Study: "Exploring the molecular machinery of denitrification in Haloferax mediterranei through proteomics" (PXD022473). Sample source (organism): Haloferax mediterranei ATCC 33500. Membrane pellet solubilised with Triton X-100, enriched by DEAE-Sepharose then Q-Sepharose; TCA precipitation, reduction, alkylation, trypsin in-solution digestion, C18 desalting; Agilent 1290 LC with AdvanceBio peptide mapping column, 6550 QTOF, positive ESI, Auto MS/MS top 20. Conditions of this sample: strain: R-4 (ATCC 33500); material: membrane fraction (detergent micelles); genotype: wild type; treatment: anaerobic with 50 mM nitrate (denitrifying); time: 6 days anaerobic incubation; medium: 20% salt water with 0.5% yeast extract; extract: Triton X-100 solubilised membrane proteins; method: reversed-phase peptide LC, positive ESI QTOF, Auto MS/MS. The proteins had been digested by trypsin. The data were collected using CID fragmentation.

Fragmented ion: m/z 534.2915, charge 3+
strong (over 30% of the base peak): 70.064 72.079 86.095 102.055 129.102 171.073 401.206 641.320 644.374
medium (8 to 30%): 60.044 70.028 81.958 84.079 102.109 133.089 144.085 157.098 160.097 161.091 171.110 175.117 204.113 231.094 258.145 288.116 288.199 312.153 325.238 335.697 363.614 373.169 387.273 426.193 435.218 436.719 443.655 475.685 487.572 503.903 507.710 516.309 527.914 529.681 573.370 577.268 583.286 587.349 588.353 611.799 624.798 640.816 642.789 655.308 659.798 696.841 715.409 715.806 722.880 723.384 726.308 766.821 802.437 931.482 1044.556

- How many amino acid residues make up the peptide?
  16 residues long.

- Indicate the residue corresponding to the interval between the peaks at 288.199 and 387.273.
  The gap is 99.074, which matches valine (V), residue mass 99.068.

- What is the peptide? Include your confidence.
  - GVTDALLESAGAEVIR, probability 0.99

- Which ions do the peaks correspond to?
  imm. S = 60.044 | imm. V = 72.079 | imm. L/I = 86.095 | imm. E = 102.055 | a2 = 129.102 | b2 = 157.098 | y1 = 175.117 | b3 = 258.145 | int. TDA = 288.116 | y2 = 288.199 | b4 = 373.169 | y3 = 387.273 | b5-H2O = 426.193 | y4 = 516.309 | y5 = 587.349 | y6 = 644.374 | y7 = 715.409 | y14++ = 722.880 | y8 = 802.437 | y9 = 931.482 | y10 = 1044.556

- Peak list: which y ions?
  y1, y2, y3, y4, y5, y6, y7, y8, y9, y10 and y14.